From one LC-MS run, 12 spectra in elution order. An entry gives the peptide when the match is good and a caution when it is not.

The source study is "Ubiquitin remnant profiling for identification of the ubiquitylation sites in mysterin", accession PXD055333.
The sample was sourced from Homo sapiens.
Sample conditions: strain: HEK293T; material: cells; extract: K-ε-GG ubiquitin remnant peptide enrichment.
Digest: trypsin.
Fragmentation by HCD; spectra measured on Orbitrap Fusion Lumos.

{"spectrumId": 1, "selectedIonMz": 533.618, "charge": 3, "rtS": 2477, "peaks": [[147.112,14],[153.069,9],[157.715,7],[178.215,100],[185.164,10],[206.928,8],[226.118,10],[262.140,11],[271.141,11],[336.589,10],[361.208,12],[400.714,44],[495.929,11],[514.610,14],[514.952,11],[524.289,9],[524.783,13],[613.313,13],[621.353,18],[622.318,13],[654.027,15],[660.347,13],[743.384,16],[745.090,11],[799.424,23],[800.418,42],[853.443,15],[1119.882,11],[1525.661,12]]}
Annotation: [(147.112, "y(1) +K"), (262.140, "y(2) +D"), (361.208, "y(3) +V"), (800.418, "y(7)"), (400.714, "y(7) 2+"), (622.318, "y(11) 2+"), (743.384, "y(12) 2+ +K(+114.04)"), (799.424, "b(6)"), (853.443, "y(8)-H2O"), (613.313, "y(11)-H2O 2+"), (660.347, "b(11)-H2O 2+"), (226.118, "int PQ")]
Leading candidate: LK(+114.04)EDKAPQVDVDK
Conf.: good
Not ruled out: LKEDK(+114.04)APQVDVDK [speculative]

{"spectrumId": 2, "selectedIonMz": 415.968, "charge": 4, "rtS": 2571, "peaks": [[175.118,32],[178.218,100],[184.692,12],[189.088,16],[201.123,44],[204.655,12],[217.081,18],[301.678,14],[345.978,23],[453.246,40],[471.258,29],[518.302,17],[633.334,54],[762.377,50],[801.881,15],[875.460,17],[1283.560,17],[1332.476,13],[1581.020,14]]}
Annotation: [(175.118, "y(1) +R"), (518.302, "y(3) +TK(+114.04)"), (633.334, "y(4) +D"), (762.377, "y(5) +E"), (875.460, "y(6) +L"), (471.258, "b(5)"), (453.246, "b(5)-H2O"), (189.088, "int ST"), (201.123, "int TV"), (217.081, "int TD")]
Leading candidate: KGPSTVTDLEDTK(+114.04)R
Conf.: good

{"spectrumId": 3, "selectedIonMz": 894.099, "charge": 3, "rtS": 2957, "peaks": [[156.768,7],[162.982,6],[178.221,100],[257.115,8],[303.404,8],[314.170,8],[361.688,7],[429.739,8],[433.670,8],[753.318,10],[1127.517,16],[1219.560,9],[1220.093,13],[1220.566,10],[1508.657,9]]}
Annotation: [(1127.517, "y(21) 2+"), (1219.560, "y(23) 2+ +AI"), (314.170, "b(3) +LEA")]
Leading candidate: LEAIEDDSVKETDSSSASAATPSK(+114.04)K
Conf.: speculative
Not ruled out: LEAIEDDSVK(+114.04)ETDSSSASAATPSKK [speculative]

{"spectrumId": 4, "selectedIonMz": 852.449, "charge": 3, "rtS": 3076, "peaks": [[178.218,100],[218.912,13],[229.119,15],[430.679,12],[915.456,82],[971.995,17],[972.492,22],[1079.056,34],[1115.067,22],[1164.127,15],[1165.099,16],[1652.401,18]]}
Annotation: [(915.456, "y(14) 2+"), (971.995, "y(15) 2+ +L"), (1079.056, "y(17) 2+ +TL"), (1164.127, "y(19) 2+ +VA"), (229.119, "b(2) +EV"), (972.492, "y(15) 2+ M+1")]
Leading candidate: EVVATLLPSAKEQQKEEEEK(+114.04)R
Conf.: speculative
Not ruled out: EVVATLLPSAK(+114.04)EQQKEEEEKR [speculative]; EVVATLLPSAKEQQK(+114.04)EEEEKR [speculative]

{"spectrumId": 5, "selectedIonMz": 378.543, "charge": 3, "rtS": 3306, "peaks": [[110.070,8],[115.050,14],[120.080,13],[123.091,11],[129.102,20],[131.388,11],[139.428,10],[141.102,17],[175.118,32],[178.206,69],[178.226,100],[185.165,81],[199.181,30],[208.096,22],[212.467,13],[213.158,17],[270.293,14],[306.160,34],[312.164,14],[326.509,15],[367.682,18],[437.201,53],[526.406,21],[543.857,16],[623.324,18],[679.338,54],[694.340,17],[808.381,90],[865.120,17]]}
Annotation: [(175.118, "y(1) +R"), (306.160, "y(2) +M"), (437.201, "y(3) +M"), (679.338, "y(4) +K(+114.04)"), (808.381, "y(5) +E"), (213.158, "b(2) +VL"), (185.165, "a(2)")]
Leading candidate: VLIEK(+114.04)MMR
Conf.: firm

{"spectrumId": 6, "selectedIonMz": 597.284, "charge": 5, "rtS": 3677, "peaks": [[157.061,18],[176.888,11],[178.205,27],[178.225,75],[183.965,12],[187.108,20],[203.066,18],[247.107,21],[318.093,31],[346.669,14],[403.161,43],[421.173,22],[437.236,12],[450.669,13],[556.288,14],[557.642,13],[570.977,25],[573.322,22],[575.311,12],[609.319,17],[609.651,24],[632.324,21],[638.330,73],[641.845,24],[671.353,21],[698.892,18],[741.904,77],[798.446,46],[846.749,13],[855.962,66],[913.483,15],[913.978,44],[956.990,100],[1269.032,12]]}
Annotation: [(575.311, "y(5)"), (573.322, "y(9) 2+"), (641.845, "y(10) 2+ +H"), (741.904, "y(12) 2+ +SI"), (798.446, "y(13) 2+ +L"), (855.962, "y(14) 2+ +D"), (570.977, "y(14) 3+"), (913.483, "y(15) 2+ +D"), (609.319, "y(15) 3+"), (956.990, "y(16) 2+ +S"), (638.330, "y(16) 3+"), (671.353, "y(17) 3+ +V"), (421.173, "b(3) +EYQ"), (403.161, "b(3)-H2O"), (187.108, "int VS"), (203.066, "int SD"), (318.093, "int SDD"), (609.651, "y(15) 3+ M+1")]
Leading candidate: EYQFC(+57.02)DGAVSDDLSIHSK(+114.04)QIEGNKK
Conf.: tentative
Not ruled out: EYQFC(+57.02)DGAVSDDLSIHSKQIEGNKK(+114.04) [speculative]; EYQFC(+57.02)DGAVSDDLSIHSKQIEGNK(+114.04)K [speculative]

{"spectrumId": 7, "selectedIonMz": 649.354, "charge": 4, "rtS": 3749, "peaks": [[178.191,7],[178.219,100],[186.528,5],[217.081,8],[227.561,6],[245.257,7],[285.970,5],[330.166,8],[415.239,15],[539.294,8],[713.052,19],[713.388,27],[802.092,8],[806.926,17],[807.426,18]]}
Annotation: [(415.239, "y(7) 2+"), (806.926, "y(13) 2+"), (713.052, "y(18) 3+"), (217.081, "b(2) +SE"), (330.166, "b(3) +L"), (807.426, "b(21) 3+"), (713.388, "y(18) 3+ M+1")]
Leading candidate: SELKPGELKPLSK(+114.04)EDLGLHAYR
Conf.: fair

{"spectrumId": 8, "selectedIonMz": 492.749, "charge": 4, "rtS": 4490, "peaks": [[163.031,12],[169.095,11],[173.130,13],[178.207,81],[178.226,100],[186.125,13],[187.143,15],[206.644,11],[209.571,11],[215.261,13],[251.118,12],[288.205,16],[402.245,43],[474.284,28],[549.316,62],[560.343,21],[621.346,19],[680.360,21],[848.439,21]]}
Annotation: [(288.205, "y(2) +IR"), (402.245, "y(3) +N"), (549.316, "y(4) +F"), (680.360, "y(5) +M"), (848.439, "y(7) +PA")]
Leading candidate: K(+114.04)DWYDVKAPAMFNIR
Conf.: tentative
Not ruled out: KDWYDVK(+114.04)APAMFNIR [tentative]

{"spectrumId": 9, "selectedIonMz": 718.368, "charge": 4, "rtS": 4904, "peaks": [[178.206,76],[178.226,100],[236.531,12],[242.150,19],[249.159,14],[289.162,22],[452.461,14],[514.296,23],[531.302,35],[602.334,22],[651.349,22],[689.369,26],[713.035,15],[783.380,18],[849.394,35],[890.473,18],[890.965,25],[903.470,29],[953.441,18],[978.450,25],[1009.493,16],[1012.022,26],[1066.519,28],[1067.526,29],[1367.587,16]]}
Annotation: [(289.162, "y(3) +GGR"), (531.302, "y(4) +K(+114.04)"), (602.334, "y(5) +A"), (689.369, "y(6) +S"), (849.394, "y(7) +C(+57.02)"), (978.450, "y(8) +E"), (953.441, "b(8)"), (1066.519, "b(9) +L"), (890.473, "b(15) 2+"), (1067.526, "b(9) M+1")]
Leading candidate: GKEFEFSQLPLKVEFLEC(+57.02)SAK(+114.04)GGR
Conf.: good

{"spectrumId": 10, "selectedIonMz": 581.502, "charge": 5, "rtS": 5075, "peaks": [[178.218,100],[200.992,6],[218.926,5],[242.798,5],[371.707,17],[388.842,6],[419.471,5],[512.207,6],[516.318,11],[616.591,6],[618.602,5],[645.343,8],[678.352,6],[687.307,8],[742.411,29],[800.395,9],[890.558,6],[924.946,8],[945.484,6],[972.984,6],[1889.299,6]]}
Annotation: [(516.318, "y(4)"), (742.411, "y(6) +PE"), (371.707, "y(6) 2+"), (687.307, "b(5)"), (800.395, "b(6) +I"), (924.946, "b(14) 2+"), (972.984, "b(15)-NH3 2+")]
Leading candidate: KQDEWIKFDDDK(+114.04)VSIVTPEDILR
Conf.: speculative
Not ruled out: KQDEWIK(+114.04)FDDDKVSIVTPEDILR [speculative]

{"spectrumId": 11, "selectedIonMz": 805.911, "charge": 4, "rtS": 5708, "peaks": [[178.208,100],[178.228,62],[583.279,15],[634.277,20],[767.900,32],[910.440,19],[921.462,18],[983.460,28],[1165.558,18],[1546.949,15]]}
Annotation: [(634.277, "y(5)"), (910.440, "y(7) +YL"), (1165.558, "y(10) +PSA"), (583.279, "y(10) 2+")]
Leading candidate: VALALC(+57.02)LGK(+114.04)PADVYLIDEPSAYLDSEQR
Conf.: tentative

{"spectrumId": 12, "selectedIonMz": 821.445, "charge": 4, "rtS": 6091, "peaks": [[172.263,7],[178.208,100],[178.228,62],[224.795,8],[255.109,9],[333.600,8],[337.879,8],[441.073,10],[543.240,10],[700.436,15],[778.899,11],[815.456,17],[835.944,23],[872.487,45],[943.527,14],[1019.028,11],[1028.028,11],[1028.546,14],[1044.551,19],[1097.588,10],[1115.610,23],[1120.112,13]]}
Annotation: [(700.436, "y(6)"), (815.456, "y(7) +D"), (872.487, "y(8) +G"), (943.527, "y(9) +A"), (1044.551, "y(10) +T"), (1115.610, "y(11) +A"), (1028.546, "y(30) 3+"), (778.899, "b(15) 2+"), (1028.028, "b(20) 2+"), (1120.112, "b(22) 2+ +LA"), (1097.588, "y(11)-H2O"), (1019.028, "b(20)-H2O 2+")]
Leading candidate: KAAIISAEGDSK(+114.04)AAELIANSLATAGDGLIELR
Conf.: tentative
Not ruled out: K(+114.04)AAIISAEGDSKAAELIANSLATAGDGLIELR [speculative]